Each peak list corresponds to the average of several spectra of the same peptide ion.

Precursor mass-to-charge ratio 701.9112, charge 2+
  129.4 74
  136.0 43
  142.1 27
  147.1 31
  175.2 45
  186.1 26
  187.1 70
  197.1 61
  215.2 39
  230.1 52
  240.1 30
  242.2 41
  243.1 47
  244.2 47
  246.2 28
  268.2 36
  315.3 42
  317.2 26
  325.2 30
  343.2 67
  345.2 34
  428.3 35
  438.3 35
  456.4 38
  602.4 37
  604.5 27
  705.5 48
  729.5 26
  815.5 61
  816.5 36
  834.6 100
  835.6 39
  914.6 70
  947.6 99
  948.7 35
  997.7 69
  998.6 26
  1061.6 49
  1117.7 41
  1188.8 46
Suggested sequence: ITAGLIETSSIVAK, 0.98
Modifications: none
Calculated monoisotopic mass: 1401.8079 Da
Order not shown by the fragments: I1-T2, S9-I11, V12-A13
Annotation: 147.1 = y1+, 317.2 = y3+, 604.5 = y6+, 705.5 = y7+, 834.6 = y8+, 947.6 = y9+, 1117.7 = y11+, 1188.8 = y12+, 215.2 = b2+, 343.2 = b4+, 456.4 = b5+, 197.1 = b2-H2O+, 268.2 = b3-H2O+, 325.2 = b4-H2O+, 438.3 = b5-H2O+, 187.1 = a2+, 315.3 = a4+, 835.6 = y8+ iso1, 948.7 = y9+ iso1

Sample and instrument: Taxon: Zea mays. Fragmentation method: HCD. The fragment scans are low resolution (about ±0.5 m/z).